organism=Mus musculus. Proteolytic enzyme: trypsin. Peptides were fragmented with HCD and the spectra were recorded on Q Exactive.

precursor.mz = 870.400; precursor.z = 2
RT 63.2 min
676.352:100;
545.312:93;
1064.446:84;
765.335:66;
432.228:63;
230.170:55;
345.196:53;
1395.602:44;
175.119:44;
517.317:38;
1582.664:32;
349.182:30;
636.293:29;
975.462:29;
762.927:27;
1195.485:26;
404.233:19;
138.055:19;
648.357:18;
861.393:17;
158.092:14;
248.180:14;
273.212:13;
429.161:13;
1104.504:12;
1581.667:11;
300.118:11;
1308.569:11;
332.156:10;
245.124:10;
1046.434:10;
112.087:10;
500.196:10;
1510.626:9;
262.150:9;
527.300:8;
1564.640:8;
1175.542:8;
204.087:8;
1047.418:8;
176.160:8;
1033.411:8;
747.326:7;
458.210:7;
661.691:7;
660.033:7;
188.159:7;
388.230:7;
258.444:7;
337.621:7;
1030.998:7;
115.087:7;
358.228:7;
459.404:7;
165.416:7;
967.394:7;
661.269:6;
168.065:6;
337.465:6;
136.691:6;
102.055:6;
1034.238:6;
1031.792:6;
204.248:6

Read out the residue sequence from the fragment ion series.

The precursor ion at m/z 870.400 carries charge 2+, so its neutral mass is 1738.785 Da.

In the y series, reading runs from the C-terminus and begins at water plus a proton (19.018):
y1 175.119: +156.101 = R
y2 262.150: +87.031 = S
y3 349.182: +87.032 = S
y ion 636.293: +287.111 = a gap (could be T + W, in either order)
y ion 765.335: +129.042 = E
y ion 967.394: +202.059 = a gap (could be A + M, or D + S, in either order)
y ion 1064.446: +97.052 = P
y ion 1195.485: +131.039 = M
y ion 1308.569: +113.084 = L/I
y ion 1395.602: +87.033 = S
Between the last y ion and the whole peptide (MH+): 344.19 = D with the terminal +229.16

b ions in order from the N-terminus, measured from a proton (1.007):
b1 345.196: +344.189 = D with the terminal +229.16
b2 432.228: +87.032 = S
b3 545.312: +113.084 = L/I
b4 676.352: +131.040 = M
b ion 975.462: +299.110 = a gap (residues unknown)
b ion 1104.504: +129.042 = E
b ion 1175.542: +71.038 = A

From b 1175.542, y 349.182 and the neutral mass: 216.08 = a gap (could be D + T, or E + S, in either order)

Result: [+229.1629]-DSLMP<202.059>EA<216.08>SSR, incomplete where a mass is shown. Read L as L or I.

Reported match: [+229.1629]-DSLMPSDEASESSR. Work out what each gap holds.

202.059: SD, 202.059 by calculation
216.08: SE, 216.075 by calculation
Its calculated mass is 1738.788 Da, and the precursor gives 1738.785.

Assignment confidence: near certain
Identified fragments: E immonium 102.055, R-NH3 immonium 112.087, y1-NH3 158.092, y1 175.119, cleaved tag 230.170, y2-NH3 245.124, y2 262.150, int PSD 300.118, y3-NH3 332.156, b1 345.196, y3 349.182, a2 404.233, int PSDE 429.161, b2 432.228, int PSDEA 500.196, a3 517.317, b3-H2O 527.300, b3 545.312, y6 636.293, a4 648.357, b4 676.352, y7-H2O 747.326, y7 765.335, prec-H2O²⁺ 861.393, y9 967.394, b7 975.462, y10-H2O 1046.434, y10-NH3 1047.418, y10 1064.446, b8 1104.504, b9 1175.542, y11 1195.485, y12 1308.569, y13 1395.602